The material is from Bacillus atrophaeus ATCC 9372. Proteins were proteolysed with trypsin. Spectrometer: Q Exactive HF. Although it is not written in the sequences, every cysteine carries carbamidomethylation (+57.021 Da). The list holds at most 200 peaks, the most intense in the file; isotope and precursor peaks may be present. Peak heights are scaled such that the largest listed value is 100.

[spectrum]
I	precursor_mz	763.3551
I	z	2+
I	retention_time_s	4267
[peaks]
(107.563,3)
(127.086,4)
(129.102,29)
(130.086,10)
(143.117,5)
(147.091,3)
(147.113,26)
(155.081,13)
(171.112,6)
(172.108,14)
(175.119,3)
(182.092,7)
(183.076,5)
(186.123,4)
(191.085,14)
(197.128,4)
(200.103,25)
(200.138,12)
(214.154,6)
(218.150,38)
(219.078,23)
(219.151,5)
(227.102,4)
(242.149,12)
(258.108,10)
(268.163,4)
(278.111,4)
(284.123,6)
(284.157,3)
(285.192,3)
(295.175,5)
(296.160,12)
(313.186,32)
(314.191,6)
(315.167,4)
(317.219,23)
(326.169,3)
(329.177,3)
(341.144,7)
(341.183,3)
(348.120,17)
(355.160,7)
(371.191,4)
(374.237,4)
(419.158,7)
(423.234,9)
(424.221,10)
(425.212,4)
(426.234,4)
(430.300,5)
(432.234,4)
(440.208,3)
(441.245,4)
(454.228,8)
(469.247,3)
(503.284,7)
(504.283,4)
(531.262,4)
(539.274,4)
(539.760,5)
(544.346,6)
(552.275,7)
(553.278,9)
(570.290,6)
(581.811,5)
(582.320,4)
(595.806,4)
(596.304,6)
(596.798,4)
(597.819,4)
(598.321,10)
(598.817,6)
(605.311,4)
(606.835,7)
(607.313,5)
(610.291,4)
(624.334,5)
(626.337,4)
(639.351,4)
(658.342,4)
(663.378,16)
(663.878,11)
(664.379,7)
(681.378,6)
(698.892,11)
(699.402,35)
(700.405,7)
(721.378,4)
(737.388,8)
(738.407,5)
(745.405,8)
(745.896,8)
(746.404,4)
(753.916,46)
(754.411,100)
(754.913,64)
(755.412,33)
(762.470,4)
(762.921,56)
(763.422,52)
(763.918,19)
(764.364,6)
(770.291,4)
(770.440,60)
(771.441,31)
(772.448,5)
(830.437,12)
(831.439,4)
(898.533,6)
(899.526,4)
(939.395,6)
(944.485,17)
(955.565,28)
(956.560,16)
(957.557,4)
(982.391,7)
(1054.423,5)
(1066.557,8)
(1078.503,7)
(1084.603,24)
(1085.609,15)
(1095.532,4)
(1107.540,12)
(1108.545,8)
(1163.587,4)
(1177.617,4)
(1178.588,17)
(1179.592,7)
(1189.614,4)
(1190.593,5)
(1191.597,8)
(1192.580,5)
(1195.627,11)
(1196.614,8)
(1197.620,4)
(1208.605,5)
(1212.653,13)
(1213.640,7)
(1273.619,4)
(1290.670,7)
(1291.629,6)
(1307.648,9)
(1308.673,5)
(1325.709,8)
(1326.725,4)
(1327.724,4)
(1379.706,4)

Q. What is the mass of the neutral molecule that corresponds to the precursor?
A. The expression (m/z − 1.00728) × 2 evaluates to 1524.696 Da.

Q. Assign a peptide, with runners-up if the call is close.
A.
* M[Oxidation]AEAYNMPVENIK, 0.99

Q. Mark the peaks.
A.
- y1-H2O, 129.102
- y1-NH3, 130.086
- y1, 147.113
- b2-CH4SO, 155.081
- a2, 191.085
- b2, 219.078
- b3-CH4SO, 284.123
- b3, 348.120
- b4-CH4SO, 355.160
- y3, 374.237
- b4, 419.158
- y4, 503.284
- y4 isotope, 504.283
- y6-H2O, 681.378
- y6, 699.402
- y6 isotope, 700.405
- y7, 830.437
- y7 isotope, 831.439
- y8, 944.485
- y9, 1107.540
- y9 isotope, 1108.545
- y10, 1178.588
- y10 isotope, 1179.592
- y11, 1307.648

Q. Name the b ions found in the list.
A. b2, b3 and b4.

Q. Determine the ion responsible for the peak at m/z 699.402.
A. That peak, m/z 699.402, is y6: the last 6 residues (PVENIK), charge 1+.

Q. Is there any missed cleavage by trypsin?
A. None present.

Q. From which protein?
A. Trigger factor (tig, A0ABM5LZT8), residues 386 to 398.